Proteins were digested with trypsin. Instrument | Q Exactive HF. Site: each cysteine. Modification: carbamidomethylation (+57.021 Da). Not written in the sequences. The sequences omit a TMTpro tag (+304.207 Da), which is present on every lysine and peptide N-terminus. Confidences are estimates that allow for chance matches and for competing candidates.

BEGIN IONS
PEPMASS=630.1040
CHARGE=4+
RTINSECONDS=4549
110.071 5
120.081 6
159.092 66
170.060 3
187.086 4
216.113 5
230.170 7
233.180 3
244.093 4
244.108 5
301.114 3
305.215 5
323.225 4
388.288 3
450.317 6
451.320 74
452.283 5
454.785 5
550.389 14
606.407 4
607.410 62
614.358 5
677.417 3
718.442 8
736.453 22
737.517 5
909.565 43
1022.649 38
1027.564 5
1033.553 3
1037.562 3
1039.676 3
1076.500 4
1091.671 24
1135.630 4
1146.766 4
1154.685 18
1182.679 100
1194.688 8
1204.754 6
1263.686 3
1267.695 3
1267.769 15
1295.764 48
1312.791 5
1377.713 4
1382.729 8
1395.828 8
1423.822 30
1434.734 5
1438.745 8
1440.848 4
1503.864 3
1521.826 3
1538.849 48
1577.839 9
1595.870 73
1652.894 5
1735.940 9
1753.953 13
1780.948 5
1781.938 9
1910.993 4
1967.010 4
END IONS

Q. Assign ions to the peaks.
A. 1182.679 = b5 | 451.320 = y1 | 1595.870 = b9 | 159.092 = immonium W | 607.410 = y3 | 1538.849 = b8 | 1295.764 = b6 | 909.565 = b3 | 1022.649 = b4 | 1423.822 = b7 | 736.453 = y4 | 1154.685 = a5 | 1267.769 = a6 | 550.389 = y2 | 1753.953 = a10 | 1781.938 = b10 | 718.442 = y4-H2O | 1395.828 = a7 | 305.215 = whole tag | 216.113 = int. GW-CO | 244.108 = int. GW | 737.517 = b1 | 1910.993 = b11 | 244.093 = int. QD | 1521.826 = b8-NH3 | 301.114 = int. QDG

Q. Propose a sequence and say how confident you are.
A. {"KGDICIQDGWEGVK": "near certain, 99%"}

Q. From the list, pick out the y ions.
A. y1, y2, y3 and y4.

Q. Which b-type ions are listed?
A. b1, b3, b4, b5, b6, b7, b8, b9, b10 and b11.

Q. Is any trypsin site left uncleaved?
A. The count is 1, after K1.

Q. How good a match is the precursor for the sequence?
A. The calculated m/z is 630.1042, so the error is -0.4 ppm.